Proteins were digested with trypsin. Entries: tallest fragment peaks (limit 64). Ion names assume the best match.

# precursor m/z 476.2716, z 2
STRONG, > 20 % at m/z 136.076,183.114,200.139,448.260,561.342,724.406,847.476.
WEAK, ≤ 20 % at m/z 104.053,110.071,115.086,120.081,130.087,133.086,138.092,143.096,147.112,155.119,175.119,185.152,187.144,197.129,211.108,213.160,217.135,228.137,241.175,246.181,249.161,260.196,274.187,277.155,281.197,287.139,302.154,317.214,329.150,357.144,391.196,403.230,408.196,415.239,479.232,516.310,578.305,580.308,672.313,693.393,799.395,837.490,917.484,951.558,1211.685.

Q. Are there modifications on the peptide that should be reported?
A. Negative.

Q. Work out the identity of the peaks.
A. 104.053 is Imm-M, 130.087 is y1-17, 136.076 is Imm-Y, 147.112 is y1, 200.139 is a2, 211.108 is b2-17, 228.137 is b2, 246.181 is y2, 249.161 is int(LY-28), 277.155 is int(LY), 302.154 is int(MAV), 317.214 is y3, 391.196 is b3, 408.196 is int(YIM), 415.239 is int(IMAV), 448.260 is y4, 479.232 is int(YIMA), 561.342 is y5, 724.406 is y6, 837.490 is y7

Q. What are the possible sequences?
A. NLYIMAVK (confident)